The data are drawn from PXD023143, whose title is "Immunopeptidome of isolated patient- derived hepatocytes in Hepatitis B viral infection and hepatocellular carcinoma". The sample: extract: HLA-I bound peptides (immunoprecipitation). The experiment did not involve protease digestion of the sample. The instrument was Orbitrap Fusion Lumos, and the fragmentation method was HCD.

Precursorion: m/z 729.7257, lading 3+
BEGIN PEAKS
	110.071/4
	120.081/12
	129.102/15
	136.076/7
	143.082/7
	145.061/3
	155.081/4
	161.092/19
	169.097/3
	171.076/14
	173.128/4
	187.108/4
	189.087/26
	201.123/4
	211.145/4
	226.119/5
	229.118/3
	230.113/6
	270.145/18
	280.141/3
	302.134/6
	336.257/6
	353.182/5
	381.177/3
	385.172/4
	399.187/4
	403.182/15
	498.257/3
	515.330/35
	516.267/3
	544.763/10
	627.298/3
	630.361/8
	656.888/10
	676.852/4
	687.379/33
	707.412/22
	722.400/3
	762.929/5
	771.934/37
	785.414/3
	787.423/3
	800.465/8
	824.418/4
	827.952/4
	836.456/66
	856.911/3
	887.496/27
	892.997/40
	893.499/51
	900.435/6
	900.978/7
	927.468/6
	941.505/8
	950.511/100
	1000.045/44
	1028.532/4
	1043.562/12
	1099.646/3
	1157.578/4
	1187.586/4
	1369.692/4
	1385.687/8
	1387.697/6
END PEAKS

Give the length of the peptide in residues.
It has 21 residues.

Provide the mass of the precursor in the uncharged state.
2186.155 Da, where the mass equals 3 times (m/z − 1.00728).

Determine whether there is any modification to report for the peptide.
No, none.

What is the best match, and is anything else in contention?
  TSVDLEETGRVLSIGDGIARV (high)

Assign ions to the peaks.
  161.092 a2
  169.097 internal-SV-H2O
  171.076 b2-H2O
  173.128 internal-LS-CO
  187.108 internal-SV
  189.087 b2
  201.123 internal-LS
  229.118 internal-DL
  270.145 b3-H2O
  302.134 internal-SVD
  385.172 b4-H2O
  403.182 b4
  498.257 b5-H2O
  515.330 y5
  516.267 b5
  544.763 b10 2+
  627.298 b6-H2O
  630.361 y6
  656.888 y13 2+
  687.379 y7
  707.412 y14 2+
  762.929 y15-H2O 2+
  771.934 y15 2+
  800.465 y8
  836.456 y16 2+
  887.496 y9
  892.997 y17 2+
  893.499 y17 2+ iso1
  941.505 y18-H2O 2+
  950.511 y18 2+
  1000.045 y19 2+
  1043.562 y20 2+
  1099.646 y11
  1187.586 b11
  1369.692 b13-H2O
  1387.697 b13

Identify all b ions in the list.
b2, b4, b5, b10, b11 and b13.

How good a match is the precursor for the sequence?
Calculated m/z 729.7254 implies an error of +0.5 ppm.

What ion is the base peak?
The peak at m/z 950.511 is y18 2+: the last 18 residues (DLEETGRVLSIGDGIARV), charge 2+.

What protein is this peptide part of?
ATP synthase F(1) complex subunit alpha, mitochondrial (ATP5F1A, P25705), residues 64 to 84.